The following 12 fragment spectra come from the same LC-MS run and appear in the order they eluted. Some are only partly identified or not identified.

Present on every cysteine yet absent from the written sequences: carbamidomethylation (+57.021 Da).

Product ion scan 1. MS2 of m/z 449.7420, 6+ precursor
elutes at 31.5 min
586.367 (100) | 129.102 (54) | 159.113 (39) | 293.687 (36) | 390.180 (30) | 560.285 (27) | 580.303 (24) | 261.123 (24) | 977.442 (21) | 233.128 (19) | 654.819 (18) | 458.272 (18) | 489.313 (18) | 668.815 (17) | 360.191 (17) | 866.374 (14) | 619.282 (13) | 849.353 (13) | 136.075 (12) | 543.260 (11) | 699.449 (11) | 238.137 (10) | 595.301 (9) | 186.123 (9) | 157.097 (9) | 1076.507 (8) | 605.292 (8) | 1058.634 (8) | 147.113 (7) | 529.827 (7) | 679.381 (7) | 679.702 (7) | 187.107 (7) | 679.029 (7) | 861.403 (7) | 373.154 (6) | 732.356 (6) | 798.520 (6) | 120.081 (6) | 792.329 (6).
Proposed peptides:
1. QLHYYSERLLDFTQAQLLQGLR picked at isotope +1 (confidence 0.25)
2. anything else (confidence 0.75)
Neutral mass: 2692.408 Da (M+1 peak)
Assignments:
586.367 (100) (y5) | 129.102 (54) (?) | 159.113 (39) (?) | 293.687 (36) (y5++) | 390.180 (30) (?) | 560.285 (27) (?) | 580.303 (24) (?) | 261.123 (24) (?) | 977.442 (21) (?) | 233.128 (19) (?) | 654.819 (18) (?) | 458.272 (18) (?) | 489.313 (18) (?) | 668.815 (17) (?) | 360.191 (17) (?) | 866.374 (14) (?) | 619.282 (13) (?) | 849.353 (13) (?) | 136.075 (12) (Imm-Y) | 543.260 (11) (?) | 699.449 (11) (y6) | 238.137 (10) (?) | 595.301 (9) (?) | 186.123 (9) (?) | 157.097 (9) (?) | 1076.507 (8) (?) | 605.292 (8) (?) | 1058.634 (8) (?) | 147.113 (7) (?) | 529.827 (7) (?) | 679.381 (7) (?) | 679.702 (7) (?) | 187.107 (7) (?) | 679.029 (7) (?) | 861.403 (7) (?) | 373.154 (6) (?) | 732.356 (6) (?) | 798.520 (6) (?) | 120.081 (6) (Imm-F) | 792.329 (6) (?).

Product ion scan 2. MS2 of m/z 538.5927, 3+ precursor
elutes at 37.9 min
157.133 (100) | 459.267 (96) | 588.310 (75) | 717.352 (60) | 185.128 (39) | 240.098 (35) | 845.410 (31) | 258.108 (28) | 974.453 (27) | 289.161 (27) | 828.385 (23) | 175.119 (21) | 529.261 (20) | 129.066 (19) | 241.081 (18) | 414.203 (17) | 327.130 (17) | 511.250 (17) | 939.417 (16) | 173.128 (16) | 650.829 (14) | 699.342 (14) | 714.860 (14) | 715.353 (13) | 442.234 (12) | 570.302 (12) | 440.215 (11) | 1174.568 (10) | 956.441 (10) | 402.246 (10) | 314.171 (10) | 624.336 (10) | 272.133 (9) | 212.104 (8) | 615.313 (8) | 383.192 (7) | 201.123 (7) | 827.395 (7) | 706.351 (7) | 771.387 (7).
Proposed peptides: none found
Neutral mass: 1612.756 Da

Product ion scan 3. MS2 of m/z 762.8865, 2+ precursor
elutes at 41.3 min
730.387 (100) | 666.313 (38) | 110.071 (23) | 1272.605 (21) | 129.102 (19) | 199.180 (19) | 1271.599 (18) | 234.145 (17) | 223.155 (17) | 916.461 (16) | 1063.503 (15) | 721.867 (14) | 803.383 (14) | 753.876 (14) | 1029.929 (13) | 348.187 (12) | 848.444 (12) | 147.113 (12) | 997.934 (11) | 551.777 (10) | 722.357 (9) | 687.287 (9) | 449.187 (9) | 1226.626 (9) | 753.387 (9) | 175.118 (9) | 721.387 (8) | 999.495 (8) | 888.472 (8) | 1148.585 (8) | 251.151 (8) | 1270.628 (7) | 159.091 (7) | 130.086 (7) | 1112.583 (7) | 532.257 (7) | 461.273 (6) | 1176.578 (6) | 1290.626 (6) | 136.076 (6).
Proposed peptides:
1. WYRAPEIM[Oxidation]LNSK picked at isotope +1 (confidence 0.99)
Neutral mass: 1523.758 Da (M+1 peak)
Assignments:
730.387 (100) (precursor-CH4SO++) | 666.313 (38) (?) | 110.071 (23) (?) | 1272.605 (21) (b10-H2O) | 129.102 (19) (y1-H2O) | 199.180 (19) (?) | 1271.599 (18) (?) | 234.145 (17) (y2) | 223.155 (17) (?) | 916.461 (16) (b7) | 1063.503 (15) (b8) | 721.867 (14) (?) | 803.383 (14) (b6) | 753.876 (14) (precursor-NH3++) | 1029.929 (13) (?) | 348.187 (12) (y3) | 848.444 (12) (?) | 147.113 (12) (y1) | 997.934 (11) (?) | 551.777 (10) (?) | 722.357 (9) (?) | 687.287 (9) (?) | 449.187 (9) (?) | 1226.626 (9) (b10-CH4SO) | 753.387 (9) (precursor-H2O++) | 175.118 (9) (?) | 721.387 (8) (y6) | 999.495 (8) (?) | 888.472 (8) (a7) | 1148.585 (8) (a9) | 251.151 (8) (?) | 1270.628 (7) (?) | 159.091 (7) (Imm-W) | 130.086 (7) (y1-NH3) | 1112.583 (7) (b9-CH4SO) | 532.257 (7) (b8++) | 461.273 (6) (y4) | 1176.578 (6) (b9) | 1290.626 (6) (b10) | 136.076 (6) (Imm-Y).

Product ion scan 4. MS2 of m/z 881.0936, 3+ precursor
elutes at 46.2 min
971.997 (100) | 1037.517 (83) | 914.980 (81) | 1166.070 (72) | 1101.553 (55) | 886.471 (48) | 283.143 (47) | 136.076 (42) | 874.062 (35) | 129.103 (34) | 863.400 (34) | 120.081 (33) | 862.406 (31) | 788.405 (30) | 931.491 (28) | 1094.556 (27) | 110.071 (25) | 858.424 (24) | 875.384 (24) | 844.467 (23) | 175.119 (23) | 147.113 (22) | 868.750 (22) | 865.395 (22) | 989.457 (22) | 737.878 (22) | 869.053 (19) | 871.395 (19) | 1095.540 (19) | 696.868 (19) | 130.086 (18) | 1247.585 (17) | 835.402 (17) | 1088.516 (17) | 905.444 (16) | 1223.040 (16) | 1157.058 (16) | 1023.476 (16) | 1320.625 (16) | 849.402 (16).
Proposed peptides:
1. FYEQMNGPVTSGSRQEN[Deamidated]GASVILR (confidence 0.75)
2. FYEQMNGPVTSGSRQ[Deamidated]ENGASVILR (confidence 0.15)
3. anything else (confidence 0.10)
The doubt is over which residue is modified.
Neutral mass: 2640.259 Da
Assignments, taking the likeliest candidate:
971.997 (100) (y19++) | 1037.517 (83) (y20++) | 914.980 (81) (y18++) | 1166.070 (72) (y22++) | 1101.553 (55) (y21++) | 886.471 (48) (y17++) | 283.143 (47) (a2) | 136.076 (42) (Imm-Y) | 874.062 (35) (?) | 129.103 (34) (?) | 863.400 (34) (?) | 120.081 (33) (Imm-F) | 862.406 (31) (?) | 788.405 (30) (y15++) | 931.491 (28) (?) | 1094.556 (27) (?) | 110.071 (25) (?) | 858.424 (24) (?) | 875.384 (24) (?) | 844.467 (23) (?) | 175.119 (23) (y1) | 147.113 (22) (?) | 868.750 (22) (?) | 865.395 (22) (?) | 989.457 (22) (?) | 737.878 (22) (y14++) | 869.053 (19) (?) | 871.395 (19) (?) | 1095.540 (19) (?) | 696.868 (19) (?) | 130.086 (18) (?) | 1247.585 (17) (y23++) | 835.402 (17) (?) | 1088.516 (17) (?) | 905.444 (16) (?) | 1223.040 (16) (?) | 1157.058 (16) (y22-H2O++) | 1023.476 (16) (?) | 1320.625 (16) (?) | 849.402 (16) (?).

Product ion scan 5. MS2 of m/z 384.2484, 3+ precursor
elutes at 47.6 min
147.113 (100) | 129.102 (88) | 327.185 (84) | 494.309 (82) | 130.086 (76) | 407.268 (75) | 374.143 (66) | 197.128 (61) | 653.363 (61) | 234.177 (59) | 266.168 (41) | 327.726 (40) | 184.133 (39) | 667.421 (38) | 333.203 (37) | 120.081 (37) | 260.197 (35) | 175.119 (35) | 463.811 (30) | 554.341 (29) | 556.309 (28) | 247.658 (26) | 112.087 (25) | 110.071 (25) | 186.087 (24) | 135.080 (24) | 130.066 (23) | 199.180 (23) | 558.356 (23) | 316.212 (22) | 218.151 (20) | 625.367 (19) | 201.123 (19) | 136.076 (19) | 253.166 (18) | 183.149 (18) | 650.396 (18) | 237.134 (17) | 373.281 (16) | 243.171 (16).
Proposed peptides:
1. [Glu->pyro-Glu]-ELLRVGQLLK (confidence 0.75)
2. anything else (confidence 0.25)
Neutral mass: 1149.723 Da
Assignments:
147.113 (100) (y1) | 129.102 (88) (y1-H2O) | 327.185 (84) (?) | 494.309 (82) (b4) | 130.086 (76) (y1-NH3) | 407.268 (75) (y7++) | 374.143 (66) (?) | 197.128 (61) (a2) | 653.363 (61) (?) | 234.177 (59) (?) | 266.168 (41) (?) | 327.726 (40) (?) | 184.133 (39) (?) | 667.421 (38) (?) | 333.203 (37) (?) | 120.081 (37) (?) | 260.197 (35) (y2) | 175.119 (35) (?) | 463.811 (30) (y8++) | 554.341 (29) (?) | 556.309 (28) (?) | 247.658 (26) (b4++) | 112.087 (25) (Imm-R-NH3) | 110.071 (25) (?) | 186.087 (24) (?) | 135.080 (24) (?) | 130.066 (23) (?) | 199.180 (23) (?) | 558.356 (23) (y5) | 316.212 (22) (?) | 218.151 (20) (?) | 625.367 (19) (?) | 201.123 (19) (?) | 136.076 (19) (?) | 253.166 (18) (?) | 183.149 (18) (?) | 650.396 (18) (b6) | 237.134 (17) (?) | 373.281 (16) (y3) | 243.171 (16) (y2-NH3).

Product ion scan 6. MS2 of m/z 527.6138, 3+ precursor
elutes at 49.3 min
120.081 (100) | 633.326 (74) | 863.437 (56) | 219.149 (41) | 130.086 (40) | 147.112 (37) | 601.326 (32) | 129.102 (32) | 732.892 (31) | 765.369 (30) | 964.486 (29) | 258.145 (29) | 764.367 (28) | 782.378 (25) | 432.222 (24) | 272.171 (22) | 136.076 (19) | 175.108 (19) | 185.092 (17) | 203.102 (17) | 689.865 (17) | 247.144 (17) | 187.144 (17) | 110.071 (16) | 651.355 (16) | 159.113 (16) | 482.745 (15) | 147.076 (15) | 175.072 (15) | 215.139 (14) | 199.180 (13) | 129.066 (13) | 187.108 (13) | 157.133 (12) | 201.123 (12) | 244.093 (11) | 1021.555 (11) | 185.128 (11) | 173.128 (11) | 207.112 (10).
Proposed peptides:
1. TTLPM[Oxidation]FDKEELLK (confidence 0.40)
2. anything else (confidence 0.60)
Neutral mass: 1579.820 Da
Assignments:
120.081 (100) (Imm-F) | 633.326 (74) (y10++) | 863.437 (56) (?) | 219.149 (41) (?) | 130.086 (40) (y1-NH3) | 147.112 (37) (y1) | 601.326 (32) (y10-CH4SO++) | 129.102 (32) (y1-H2O) | 732.892 (31) (?) | 765.369 (30) (?) | 964.486 (29) (?) | 258.145 (29) (?) | 764.367 (28) (?) | 782.378 (25) (?) | 432.222 (24) (?) | 272.171 (22) (?) | 136.076 (19) (?) | 175.108 (19) (a2) | 185.092 (17) (b2-H2O) | 203.102 (17) (b2) | 689.865 (17) (y11++) | 247.144 (17) (?) | 187.144 (17) (y3++) | 110.071 (16) (?) | 651.355 (16) (?) | 159.113 (16) (?) | 482.745 (15) (?) | 147.076 (15) (?) | 175.072 (15) (?) | 215.139 (14) (?) | 199.180 (13) (?) | 129.066 (13) (?) | 187.108 (13) (?) | 157.133 (12) (?) | 201.123 (12) (?) | 244.093 (11) (?) | 1021.555 (11) (y8) | 185.128 (11) (?) | 173.128 (11) (?) | 207.112 (10) (?).

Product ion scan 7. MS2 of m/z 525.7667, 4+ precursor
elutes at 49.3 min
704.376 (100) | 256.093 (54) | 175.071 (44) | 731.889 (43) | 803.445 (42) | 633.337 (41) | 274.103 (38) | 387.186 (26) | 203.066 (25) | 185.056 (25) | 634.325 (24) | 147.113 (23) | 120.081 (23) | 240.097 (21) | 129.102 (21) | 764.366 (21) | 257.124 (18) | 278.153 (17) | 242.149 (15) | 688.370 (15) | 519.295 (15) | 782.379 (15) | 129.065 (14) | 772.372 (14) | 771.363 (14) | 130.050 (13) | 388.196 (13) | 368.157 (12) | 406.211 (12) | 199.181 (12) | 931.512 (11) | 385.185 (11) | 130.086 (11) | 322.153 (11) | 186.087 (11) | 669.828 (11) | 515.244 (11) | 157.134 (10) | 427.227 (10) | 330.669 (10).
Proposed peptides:
1. QQLGPNSGEVESHLSFLEK picked at isotope +1 (confidence 0.60)
2. anything else (confidence 0.40)
Neutral mass: 2099.038 Da (M+1 peak)
Assignments:
704.376 (100) (?) | 256.093 (54) (?) | 175.071 (44) (?) | 731.889 (43) (?) | 803.445 (42) (?) | 633.337 (41) (?) | 274.103 (38) (?) | 387.186 (26) (?) | 203.066 (25) (?) | 185.056 (25) (?) | 634.325 (24) (?) | 147.113 (23) (y1) | 120.081 (23) (Imm-F) | 240.097 (21) (b2-NH3) | 129.102 (21) (y1-H2O) | 764.366 (21) (b8-H2O) | 257.124 (18) (b2) | 278.153 (17) (?) | 242.149 (15) (?) | 688.370 (15) (?) | 519.295 (15) (?) | 782.379 (15) (b8) | 129.065 (14) (?) | 772.372 (14) (?) | 771.363 (14) (?) | 130.050 (13) (?) | 388.196 (13) (?) | 368.157 (12) (?) | 406.211 (12) (?) | 199.181 (12) (?) | 931.512 (11) (?) | 385.185 (11) (?) | 130.086 (11) (y1-NH3) | 322.153 (11) (?) | 186.087 (11) (?) | 669.828 (11) (?) | 515.244 (11) (?) | 157.134 (10) (?) | 427.227 (10) (b4) | 330.669 (10) (?).

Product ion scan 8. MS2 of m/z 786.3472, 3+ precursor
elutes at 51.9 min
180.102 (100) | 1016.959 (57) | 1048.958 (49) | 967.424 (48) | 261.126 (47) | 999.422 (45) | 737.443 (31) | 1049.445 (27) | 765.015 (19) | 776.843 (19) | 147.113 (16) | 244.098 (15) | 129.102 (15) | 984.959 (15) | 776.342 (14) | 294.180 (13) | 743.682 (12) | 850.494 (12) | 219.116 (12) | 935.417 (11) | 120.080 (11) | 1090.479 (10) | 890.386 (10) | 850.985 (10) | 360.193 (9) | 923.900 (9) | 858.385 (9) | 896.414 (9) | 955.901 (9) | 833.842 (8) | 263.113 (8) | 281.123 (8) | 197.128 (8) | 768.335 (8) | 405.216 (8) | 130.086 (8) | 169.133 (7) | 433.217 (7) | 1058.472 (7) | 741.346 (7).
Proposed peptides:
1. LM[Oxidation]VSMLDRDMSGTM[Dioxidation]GFNEFK (confidence 0.20)
2. LM[Oxidation]VSMLDRDM[Dioxidation]SGTMGFNEFK (confidence 0.15)
3. anything else (confidence 0.65)
The doubt is over which residue is modified.
Neutral mass: 2356.020 Da
Assignments, taking the likeliest candidate:
180.102 (100) (?) | 1016.959 (57) (?) | 1048.958 (49) (y18++) | 967.424 (48) (?) | 261.126 (47) (b2) | 999.422 (45) (y17++) | 737.443 (31) (?) | 1049.445 (27) (?) | 765.015 (19) (precursor-CH4SO+++) | 776.843 (19) (y13++ iso1) | 147.113 (16) (y1) | 244.098 (15) (?) | 129.102 (15) (y1-H2O) | 984.959 (15) (?) | 776.342 (14) (y13++) | 294.180 (13) (y2) | 743.682 (12) (?) | 850.494 (12) (?) | 219.116 (12) (?) | 935.417 (11) (?) | 120.080 (11) (Imm-F) | 1090.479 (10) (?) | 890.386 (10) (y15++) | 850.985 (10) (?) | 360.193 (9) (b3) | 923.900 (9) (?) | 858.385 (9) (?) | 896.414 (9) (?) | 955.901 (9) (y16++) | 833.842 (8) (y14++) | 263.113 (8) (?) | 281.123 (8) (?) | 197.128 (8) (b2-CH4SO) | 768.335 (8) (?) | 405.216 (8) (y3-H2O) | 130.086 (8) (y1-NH3) | 169.133 (7) (?) | 433.217 (7) (?) | 1058.472 (7) (?) | 741.346 (7) (y6).

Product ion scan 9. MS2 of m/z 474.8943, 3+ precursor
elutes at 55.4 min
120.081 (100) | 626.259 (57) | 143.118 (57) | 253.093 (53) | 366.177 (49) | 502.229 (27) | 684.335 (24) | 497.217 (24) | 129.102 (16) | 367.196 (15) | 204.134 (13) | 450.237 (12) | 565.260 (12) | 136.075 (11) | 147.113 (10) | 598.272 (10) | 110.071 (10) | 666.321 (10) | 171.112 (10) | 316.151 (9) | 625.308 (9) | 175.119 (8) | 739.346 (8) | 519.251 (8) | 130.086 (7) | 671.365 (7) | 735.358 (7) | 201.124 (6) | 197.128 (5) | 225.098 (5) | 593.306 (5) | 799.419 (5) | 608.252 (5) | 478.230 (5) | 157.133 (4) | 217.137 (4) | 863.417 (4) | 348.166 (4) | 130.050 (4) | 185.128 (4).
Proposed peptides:
1. DHIMEIFST[Dehydrated]YGK (confidence 0.85)
2. anything else (confidence 0.15)
Neutral mass: 1421.661 Da
Assignments:
120.081 (100) (Imm-F) | 626.259 (57) (b5) | 143.118 (57) (?) | 253.093 (53) (b2) | 366.177 (49) (b3) | 502.229 (27) (?) | 684.335 (24) (y6) | 497.217 (24) (b4) | 129.102 (16) (y1-H2O) | 367.196 (15) (y3) | 204.134 (13) (y2) | 450.237 (12) (y4) | 565.260 (12) (?) | 136.075 (11) (Imm-Y) | 147.113 (10) (y1) | 598.272 (10) (?) | 110.071 (10) (Imm-H) | 666.321 (10) (y6-H2O) | 171.112 (10) (?) | 316.151 (9) (?) | 625.308 (9) (?) | 175.119 (8) (?) | 739.346 (8) (b6) | 519.251 (8) (y5-H2O) | 130.086 (7) (y1-NH3) | 671.365 (7) (?) | 735.358 (7) (?) | 201.124 (6) (?) | 197.128 (5) (?) | 225.098 (5) (a2) | 593.306 (5) (?) | 799.419 (5) (?) | 608.252 (5) (b5-H2O) | 478.230 (5) (?) | 157.133 (4) (?) | 217.137 (4) (?) | 863.417 (4) (?) | 348.166 (4) (b3-H2O) | 130.050 (4) (?) | 185.128 (4) (?).

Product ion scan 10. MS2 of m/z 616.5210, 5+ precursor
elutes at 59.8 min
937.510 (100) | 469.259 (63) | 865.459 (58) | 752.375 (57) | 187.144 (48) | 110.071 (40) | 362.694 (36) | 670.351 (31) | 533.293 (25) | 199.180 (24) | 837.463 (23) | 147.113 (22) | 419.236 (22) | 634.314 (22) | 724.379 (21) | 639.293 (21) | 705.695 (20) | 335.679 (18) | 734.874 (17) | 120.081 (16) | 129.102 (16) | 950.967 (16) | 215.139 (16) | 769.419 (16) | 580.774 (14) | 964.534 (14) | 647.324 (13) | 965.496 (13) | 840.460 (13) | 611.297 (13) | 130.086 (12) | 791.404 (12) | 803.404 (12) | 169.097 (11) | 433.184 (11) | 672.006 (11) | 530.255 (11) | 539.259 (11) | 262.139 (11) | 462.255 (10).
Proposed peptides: unidentified
Neutral mass: 3077.569 Da

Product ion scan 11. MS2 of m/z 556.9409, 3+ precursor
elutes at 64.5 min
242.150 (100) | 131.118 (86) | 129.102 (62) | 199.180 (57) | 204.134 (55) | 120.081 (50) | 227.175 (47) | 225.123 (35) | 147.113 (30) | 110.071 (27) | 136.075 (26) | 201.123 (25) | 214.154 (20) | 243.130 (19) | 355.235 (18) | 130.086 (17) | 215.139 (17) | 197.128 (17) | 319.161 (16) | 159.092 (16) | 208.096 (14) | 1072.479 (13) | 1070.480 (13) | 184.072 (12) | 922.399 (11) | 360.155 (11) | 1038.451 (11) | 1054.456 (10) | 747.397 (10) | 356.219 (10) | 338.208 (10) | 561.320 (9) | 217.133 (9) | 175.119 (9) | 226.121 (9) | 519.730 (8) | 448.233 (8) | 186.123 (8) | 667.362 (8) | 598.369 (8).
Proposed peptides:
1. IIEYLNECVSQDGK picked at isotope +1 (confidence 0.85)
2. anything else (confidence 0.15)
Neutral mass: 1667.801 Da (M+1 peak)
Assignments:
242.150 (100) (?) | 131.118 (86) (?) | 129.102 (62) (y1-H2O) | 199.180 (57) (a2) | 204.134 (55) (y2) | 120.081 (50) (?) | 227.175 (47) (b2) | 225.123 (35) (?) | 147.113 (30) (y1) | 110.071 (27) (?) | 136.075 (26) (Imm-Y) | 201.123 (25) (?) | 214.154 (20) (?) | 243.130 (19) (?) | 355.235 (18) (?) | 130.086 (17) (y1-NH3) | 215.139 (17) (?) | 197.128 (17) (?) | 319.161 (16) (y3) | 159.092 (16) (?) | 208.096 (14) (?) | 1072.479 (13) (?) | 1070.480 (13) (?) | 184.072 (12) (?) | 922.399 (11) (y8) | 360.155 (11) (?) | 1038.451 (11) (?) | 1054.456 (10) (?) | 747.397 (10) (?) | 356.219 (10) (b3) | 338.208 (10) (b3-H2O) | 561.320 (9) (?) | 217.133 (9) (?) | 175.119 (9) (?) | 226.121 (9) (?) | 519.730 (8) (?) | 448.233 (8) (?) | 186.123 (8) (y2-H2O) | 667.362 (8) (?) | 598.369 (8) (?).

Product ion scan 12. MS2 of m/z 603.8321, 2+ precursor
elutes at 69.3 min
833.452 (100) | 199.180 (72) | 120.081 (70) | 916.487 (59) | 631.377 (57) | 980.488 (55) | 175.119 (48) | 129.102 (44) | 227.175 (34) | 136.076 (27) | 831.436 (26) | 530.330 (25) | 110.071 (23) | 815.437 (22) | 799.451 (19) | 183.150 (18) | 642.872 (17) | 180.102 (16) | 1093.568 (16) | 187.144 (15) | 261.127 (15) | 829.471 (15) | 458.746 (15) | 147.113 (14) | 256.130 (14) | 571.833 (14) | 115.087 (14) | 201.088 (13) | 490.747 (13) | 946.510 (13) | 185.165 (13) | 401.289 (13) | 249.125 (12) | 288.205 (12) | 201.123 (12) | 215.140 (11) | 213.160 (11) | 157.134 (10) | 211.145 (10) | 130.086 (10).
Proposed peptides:
1. ILM[Oxidation]W[Oxidation]TELIR (confidence 0.90)
Neutral mass: 1205.650 Da
Assignments:
833.452 (100) (y6) | 199.180 (72) (a2) | 120.081 (70) (?) | 916.487 (59) (y7-CH4SO) | 631.377 (57) (y5) | 980.488 (55) (y7) | 175.119 (48) (y1) | 129.102 (44) (?) | 227.175 (34) (b2) | 136.076 (27) (?) | 831.436 (26) (?) | 530.330 (25) (y4) | 110.071 (23) (?) | 815.437 (22) (y6-H2O) | 799.451 (19) (?) | 183.150 (18) (?) | 642.872 (17) (?) | 180.102 (16) (?) | 1093.568 (16) (y8) | 187.144 (15) (?) | 261.127 (15) (int LM[Oxidation]) | 829.471 (15) (?) | 458.746 (15) (y7-CH4SO++) | 147.113 (14) (?) | 256.130 (14) (?) | 571.833 (14) (precursor-CH4SO++) | 115.087 (14) (?) | 201.088 (13) (?) | 490.747 (13) (y7++) | 946.510 (13) (?) | 185.165 (13) (?) | 401.289 (13) (y3) | 249.125 (12) (?) | 288.205 (12) (y2) | 201.123 (12) (?) | 215.140 (11) (?) | 213.160 (11) (?) | 157.134 (10) (?) | 211.145 (10) (?) | 130.086 (10) (?).

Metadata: Organisms in this study: Homo sapiens and Mus musculus. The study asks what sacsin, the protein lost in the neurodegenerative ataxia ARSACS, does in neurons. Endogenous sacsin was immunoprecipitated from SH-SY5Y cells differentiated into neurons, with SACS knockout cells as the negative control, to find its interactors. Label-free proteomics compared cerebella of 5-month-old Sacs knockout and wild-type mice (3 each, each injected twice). The sample: strain: C57BL/6; material: cerebellum; genotype: Sacs knockout; extract: whole tissue lysate (8 M urea); method: Orbitrap Exploris 480. The protease used was trypsin. Method used for fragmentation: HCD.